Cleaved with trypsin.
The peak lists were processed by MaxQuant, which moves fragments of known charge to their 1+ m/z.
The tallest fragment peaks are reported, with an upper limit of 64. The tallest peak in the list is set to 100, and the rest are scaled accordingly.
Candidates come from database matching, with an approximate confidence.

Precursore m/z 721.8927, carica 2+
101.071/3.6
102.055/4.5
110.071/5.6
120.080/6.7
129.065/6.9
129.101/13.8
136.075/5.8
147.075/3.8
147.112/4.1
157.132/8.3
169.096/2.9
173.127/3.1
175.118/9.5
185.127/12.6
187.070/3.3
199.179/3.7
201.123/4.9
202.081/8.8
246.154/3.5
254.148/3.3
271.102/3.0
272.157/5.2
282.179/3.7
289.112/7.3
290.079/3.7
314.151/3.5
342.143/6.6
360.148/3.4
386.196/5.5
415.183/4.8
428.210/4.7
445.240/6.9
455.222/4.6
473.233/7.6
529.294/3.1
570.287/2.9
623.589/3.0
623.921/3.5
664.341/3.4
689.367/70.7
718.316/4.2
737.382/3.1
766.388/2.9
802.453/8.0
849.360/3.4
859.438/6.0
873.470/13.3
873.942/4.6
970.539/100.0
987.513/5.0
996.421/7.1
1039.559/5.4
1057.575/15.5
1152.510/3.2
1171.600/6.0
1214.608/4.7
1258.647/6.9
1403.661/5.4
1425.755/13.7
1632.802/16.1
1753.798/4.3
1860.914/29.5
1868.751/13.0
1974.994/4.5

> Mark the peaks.
175.118,y(1)
246.154,y(2)
689.367,y(6)
802.453,y(7)
970.539,y(9)
1057.575,y(10)
529.294,y(10)++
1171.600,y(11)
1258.647,y(12)
185.127,b(2)
272.157,b(3)
386.196,b(4)
473.233,b(5)
570.287,b(6)
1039.559,y(10)-H2O
254.148,b(3)-H2O
455.222,b(5)-H2O
737.382,b(8)-NH3
157.132,a(2)
445.240,a(5)
169.096,internal PA
202.081,internal SN
271.102,internal SNS-H2O
282.179,internal PAL
289.112,internal SNS
360.148,internal ASNS
101.071,Q immonium
120.080,F immonium

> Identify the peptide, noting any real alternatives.
LASNSPALPQAFAR (secure)

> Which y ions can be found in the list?
y1, y2, y6, y7, y9, y10, y11 and y12.

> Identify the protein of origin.
26S proteasome non-ATPase regulatory subunit 9 (Psmd9, Q3THC1, Mus musculus), residues 124 to 137.

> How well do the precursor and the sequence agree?
The calculated value is m/z 721.8912, and the resulting error is +2.1 ppm.

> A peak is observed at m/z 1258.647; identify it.
At m/z 1258.647: y(12), corresponding to the last 12 residues (SNSPALPQAFAR), charge 1+.